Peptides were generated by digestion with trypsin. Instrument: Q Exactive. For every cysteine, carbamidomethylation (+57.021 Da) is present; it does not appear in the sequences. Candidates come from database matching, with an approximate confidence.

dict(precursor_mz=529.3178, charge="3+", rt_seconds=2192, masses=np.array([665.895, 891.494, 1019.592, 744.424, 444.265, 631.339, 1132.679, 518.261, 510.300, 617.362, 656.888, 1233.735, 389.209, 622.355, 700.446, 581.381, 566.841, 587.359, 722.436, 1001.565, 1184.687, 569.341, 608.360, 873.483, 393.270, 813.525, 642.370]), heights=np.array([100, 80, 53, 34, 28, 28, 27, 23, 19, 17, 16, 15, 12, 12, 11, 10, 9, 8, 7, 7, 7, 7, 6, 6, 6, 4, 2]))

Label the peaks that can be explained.
y4 389.209
y12^3 444.265
y9^2 510.300
y5 518.261
y10^2 566.841
int. PTIKF 587.359
y11-H2O^2 608.360
y11^2 617.362
y6 631.339
y12-H2O^2 656.888
y12^2 665.895
int. PTIKFL 700.446
y13^2 722.436
y7 744.424
y8-H2O 873.483
y8 891.494
y9-H2O 1001.565
y9 1019.592
y10 1132.679
y11 1233.735

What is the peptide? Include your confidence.
AAIPTIKFLIENGAK
Probability: 99%
Other contenders: none found